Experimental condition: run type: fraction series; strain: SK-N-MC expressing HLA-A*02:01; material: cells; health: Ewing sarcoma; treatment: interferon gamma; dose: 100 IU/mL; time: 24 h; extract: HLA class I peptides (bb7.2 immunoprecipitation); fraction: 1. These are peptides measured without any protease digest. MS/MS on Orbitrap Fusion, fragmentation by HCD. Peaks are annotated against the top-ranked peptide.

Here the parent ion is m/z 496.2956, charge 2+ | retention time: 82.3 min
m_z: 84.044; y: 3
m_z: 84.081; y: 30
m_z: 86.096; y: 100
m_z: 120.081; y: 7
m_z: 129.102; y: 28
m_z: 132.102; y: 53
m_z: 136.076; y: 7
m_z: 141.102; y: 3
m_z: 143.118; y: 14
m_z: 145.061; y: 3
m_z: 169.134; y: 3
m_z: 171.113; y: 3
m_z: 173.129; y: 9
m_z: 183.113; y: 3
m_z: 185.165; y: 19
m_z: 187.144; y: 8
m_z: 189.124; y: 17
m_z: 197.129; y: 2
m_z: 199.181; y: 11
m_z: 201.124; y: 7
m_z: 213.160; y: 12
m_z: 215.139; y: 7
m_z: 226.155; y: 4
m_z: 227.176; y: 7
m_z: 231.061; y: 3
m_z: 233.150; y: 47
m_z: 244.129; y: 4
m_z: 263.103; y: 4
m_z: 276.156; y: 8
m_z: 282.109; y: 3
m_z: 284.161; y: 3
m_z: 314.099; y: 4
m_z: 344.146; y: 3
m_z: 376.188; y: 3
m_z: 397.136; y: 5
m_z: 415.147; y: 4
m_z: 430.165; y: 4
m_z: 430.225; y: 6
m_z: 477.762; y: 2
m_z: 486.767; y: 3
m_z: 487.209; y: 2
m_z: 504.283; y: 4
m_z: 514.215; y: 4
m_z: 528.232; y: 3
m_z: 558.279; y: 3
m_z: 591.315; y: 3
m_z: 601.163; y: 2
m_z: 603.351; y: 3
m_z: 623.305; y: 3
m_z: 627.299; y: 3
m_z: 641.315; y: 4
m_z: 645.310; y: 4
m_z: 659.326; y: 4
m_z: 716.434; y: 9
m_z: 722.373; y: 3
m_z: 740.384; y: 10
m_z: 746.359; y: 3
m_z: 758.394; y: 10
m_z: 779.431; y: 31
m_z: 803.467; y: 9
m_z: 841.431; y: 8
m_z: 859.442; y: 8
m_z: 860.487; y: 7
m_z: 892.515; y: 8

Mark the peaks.
mz,ion
132.102,y_1 +I
189.124,y_2 +G
276.156,y_3 +S
779.431,y_7
892.515,y_8 +L
213.160,b_2 +VL
603.351,b_5 +KDF
716.434,b_6 +L
803.467,b_7 +S
860.487,b_8 +G
171.113,y_2-H2O
185.165,a_2
145.061,int(SG)
173.129,int(LS-CO)
183.113,int(LS-H2O)
201.124,int(LS)
244.129,int(KD)
263.103,int(DF)
376.188,int(DFL)
504.283,int(LKDF)
84.081,Imm-K-NH3
86.096,Imm-L/I
120.081,Imm-F

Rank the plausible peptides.
VLKDFLSGI - firm